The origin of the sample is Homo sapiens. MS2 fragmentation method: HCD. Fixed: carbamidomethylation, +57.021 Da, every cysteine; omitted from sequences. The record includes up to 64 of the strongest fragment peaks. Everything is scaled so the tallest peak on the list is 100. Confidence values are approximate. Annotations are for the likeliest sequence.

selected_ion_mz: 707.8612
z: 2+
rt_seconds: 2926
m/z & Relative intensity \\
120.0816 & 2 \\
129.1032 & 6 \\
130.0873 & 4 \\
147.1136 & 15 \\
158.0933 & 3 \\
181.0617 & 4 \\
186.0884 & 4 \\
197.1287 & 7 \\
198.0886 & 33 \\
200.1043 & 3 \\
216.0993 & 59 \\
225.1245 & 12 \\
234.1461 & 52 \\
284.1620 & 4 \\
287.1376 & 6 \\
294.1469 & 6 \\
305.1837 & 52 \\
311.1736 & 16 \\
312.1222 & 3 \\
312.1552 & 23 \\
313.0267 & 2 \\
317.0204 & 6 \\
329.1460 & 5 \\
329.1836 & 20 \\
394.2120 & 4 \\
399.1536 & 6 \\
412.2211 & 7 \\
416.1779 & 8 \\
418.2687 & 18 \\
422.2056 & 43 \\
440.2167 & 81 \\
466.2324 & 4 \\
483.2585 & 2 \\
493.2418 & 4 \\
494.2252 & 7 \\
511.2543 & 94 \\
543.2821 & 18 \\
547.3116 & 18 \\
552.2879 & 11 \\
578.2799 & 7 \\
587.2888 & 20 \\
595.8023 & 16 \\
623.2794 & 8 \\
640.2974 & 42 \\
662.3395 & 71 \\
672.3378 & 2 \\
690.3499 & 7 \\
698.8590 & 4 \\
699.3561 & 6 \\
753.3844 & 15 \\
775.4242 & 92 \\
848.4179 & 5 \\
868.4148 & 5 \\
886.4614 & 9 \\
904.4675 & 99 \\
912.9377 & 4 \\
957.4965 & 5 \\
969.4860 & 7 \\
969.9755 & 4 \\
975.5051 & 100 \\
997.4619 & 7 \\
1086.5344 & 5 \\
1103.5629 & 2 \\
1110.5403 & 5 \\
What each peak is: 975.5051 [y(9)]; 904.4675 [y(8)]; 511.2543 [b(5)]; 775.4242 [y(7)]; 440.2167 [b(4)]; 662.3395 [y(6)]; 216.0993 [internal-SQ]; 234.1461 [y(2)]; 305.1837 [y(3)]; 422.2056 [b(4)-H2O]; 640.2974 [b(6)]; 198.0886 [internal-SQ-H2O]; 312.1552 [b(3)]; 587.2888 [y(11)-NH3++]; 329.1836 [internal-LSQ]; 418.2687 [y(4)]; 543.2821 [y(10)-H2O++]; 547.3116 [y(5)]; 311.1736 [internal-LSQ-H2O]; 595.8023 [y(11)++]; 147.1136 [y(1)]; 753.3844 [b(7)]; 225.1245 [b(2)]; 552.2879 [y(10)++]; 886.4614 [y(8)-H2O]; 416.1779 [internal-SQAE]; 997.4619 [b(9)]; 494.2252 [b(5)-NH3]; 197.1287 [a(2)]; 412.2211 [a(4)]; 287.1376 [internal-SQA]; 294.1469 [b(3)-H2O]; 129.1032 [y(1)-H2O]; 699.3561 [parent-H2O++ iso1]; 868.4148 [b(8)]; 957.4965 [y(9)-H2O]; 1086.5344 [y(10)-NH3]; 329.1460 [internal-QAE]; 1110.5403 [b(10)]; 130.0873 [y(1)-NH3]; 698.8590 [parent-H2O++]; 493.2418 [b(5)-H2O]; 284.1620 [a(3)]; 200.1043 [internal-QA]; 483.2585 [a(5)]; 1103.5629 [y(10)]
Best hit: (pyro)-QLSQAELDELASK
Probability correct: 0.99
Other candidates: none
Mass error: +6.4 ppm | Backbone bonds with an ion: 11 of 12 | Protein's organism: Homo sapiens | Observed mass: 1413.708 Da